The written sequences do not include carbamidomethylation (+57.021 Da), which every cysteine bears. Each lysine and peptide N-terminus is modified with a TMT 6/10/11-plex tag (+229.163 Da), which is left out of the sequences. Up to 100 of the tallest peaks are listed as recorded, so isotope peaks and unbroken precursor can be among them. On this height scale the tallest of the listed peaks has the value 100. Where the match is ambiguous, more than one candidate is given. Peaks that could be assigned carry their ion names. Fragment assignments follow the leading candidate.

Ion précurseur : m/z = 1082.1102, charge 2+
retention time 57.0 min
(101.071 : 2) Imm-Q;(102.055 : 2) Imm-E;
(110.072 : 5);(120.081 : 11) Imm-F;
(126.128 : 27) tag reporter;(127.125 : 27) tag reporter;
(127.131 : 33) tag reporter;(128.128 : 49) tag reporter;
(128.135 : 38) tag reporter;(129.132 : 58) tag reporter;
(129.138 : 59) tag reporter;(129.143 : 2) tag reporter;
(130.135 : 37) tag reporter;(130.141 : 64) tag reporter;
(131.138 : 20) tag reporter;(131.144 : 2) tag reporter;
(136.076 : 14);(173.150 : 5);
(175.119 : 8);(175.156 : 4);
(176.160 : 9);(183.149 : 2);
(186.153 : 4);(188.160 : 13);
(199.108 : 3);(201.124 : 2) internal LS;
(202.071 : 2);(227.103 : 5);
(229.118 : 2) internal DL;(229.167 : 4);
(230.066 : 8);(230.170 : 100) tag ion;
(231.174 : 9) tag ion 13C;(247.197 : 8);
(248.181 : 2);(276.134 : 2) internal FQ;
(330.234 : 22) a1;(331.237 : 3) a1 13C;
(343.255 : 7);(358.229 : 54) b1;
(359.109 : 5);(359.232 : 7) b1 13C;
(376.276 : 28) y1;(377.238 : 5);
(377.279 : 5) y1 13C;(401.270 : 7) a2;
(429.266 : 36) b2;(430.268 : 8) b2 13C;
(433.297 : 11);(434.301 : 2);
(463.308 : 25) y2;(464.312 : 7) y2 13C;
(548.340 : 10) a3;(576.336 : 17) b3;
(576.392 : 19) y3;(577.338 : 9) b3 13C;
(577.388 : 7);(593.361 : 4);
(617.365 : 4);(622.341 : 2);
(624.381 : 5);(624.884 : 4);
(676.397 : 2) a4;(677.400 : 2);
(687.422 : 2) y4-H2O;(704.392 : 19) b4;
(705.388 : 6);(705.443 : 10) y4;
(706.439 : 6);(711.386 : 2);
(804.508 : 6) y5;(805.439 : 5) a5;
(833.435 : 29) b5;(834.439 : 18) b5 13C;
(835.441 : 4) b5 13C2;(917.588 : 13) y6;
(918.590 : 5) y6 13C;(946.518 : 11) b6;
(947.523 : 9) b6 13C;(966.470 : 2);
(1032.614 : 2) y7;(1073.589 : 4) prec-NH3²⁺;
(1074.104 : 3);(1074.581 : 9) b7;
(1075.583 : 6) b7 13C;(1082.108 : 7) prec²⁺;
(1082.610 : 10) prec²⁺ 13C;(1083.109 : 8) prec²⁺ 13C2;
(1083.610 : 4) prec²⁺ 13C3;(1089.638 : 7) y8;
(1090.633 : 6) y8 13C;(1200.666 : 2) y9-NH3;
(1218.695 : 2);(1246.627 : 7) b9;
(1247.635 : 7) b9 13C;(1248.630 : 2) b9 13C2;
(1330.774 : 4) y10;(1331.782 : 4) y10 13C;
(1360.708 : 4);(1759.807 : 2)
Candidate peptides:
#1 QAFQELQGDLVELSK, probability 99%
Mods: only the fixed ones
Monoisotopic mass: 2162.1989 Da
Bonds covered: 14 of 14
Protein: Pumilio homolog 3 (Pum3, Q8BKS9)
Residues: 196-210
Species: Mus musculus
Observed mass: 2162.206 Da
Residues whose order the peaks leave open: none

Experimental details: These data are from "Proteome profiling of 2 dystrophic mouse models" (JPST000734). Sample source (organism): Mus musculus. The sample: strain: C57BL/6 background; material: tibialis anterior muscle; health: mixed: healthy and Duchenne muscular dystrophy models; multiplexed genotypes: wild type, mdx, mdx52 (3 mice each); fraction: IEF fraction 27. The proteins had been digested by trypsin. The measurements used Q Exactive as the mass spectrometer and HCD for fragmentation.